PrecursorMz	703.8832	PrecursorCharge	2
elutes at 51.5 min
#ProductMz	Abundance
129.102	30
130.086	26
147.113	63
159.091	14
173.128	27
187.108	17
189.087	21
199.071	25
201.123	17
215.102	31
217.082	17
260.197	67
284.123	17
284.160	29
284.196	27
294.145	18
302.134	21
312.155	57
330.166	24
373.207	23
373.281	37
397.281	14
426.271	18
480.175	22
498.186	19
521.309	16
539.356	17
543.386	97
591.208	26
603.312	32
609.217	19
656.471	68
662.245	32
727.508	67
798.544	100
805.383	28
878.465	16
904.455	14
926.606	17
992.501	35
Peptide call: ESLC(+47.98)QAALGLILK
Match probability: 0.90
Cleavages seen: 10 of 12 | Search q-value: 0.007 | Protein match: Methylcrotonoyl-CoA carboxylase subunit alpha, mitochondrial (MCCC1, Q96RQ3) | Position in protein: 506-518 | Protein's organism: Homo sapiens | Order not fixed by the main ion series: E1-S2, G9-L10
Assigned peaks: y1-H2O+ (129.10) | y1-NH3+ (130.09) | y1+ (147.11) | internal SL-CO (173.13) | a2+ (189.09) | b2-H2O+ (199.07) | internal SL (201.12) | b2+ (217.08) | y2+ (260.20) | internal LGL (284.20) | b3-H2O+ (312.16) | b3+ (330.17) | y3+ (373.28) | internal LGLI (397.28) | internal SLC(+47.98)Q (480.18) | y5+ (543.39) | b5-H2O+ (591.21) | b5+ (609.22) | y6+ (656.47) | b6-H2O+ (662.25) | y7+ (727.51) | y8+ (798.54) | y9+ (926.61)

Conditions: Sample species: Homo sapiens. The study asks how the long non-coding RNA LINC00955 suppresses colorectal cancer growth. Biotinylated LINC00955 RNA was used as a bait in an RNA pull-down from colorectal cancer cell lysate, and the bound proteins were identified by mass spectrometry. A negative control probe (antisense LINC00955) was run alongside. The digest was prepared with trypsin. MS2 spectra: HCD, acquired on Q Exactive HF.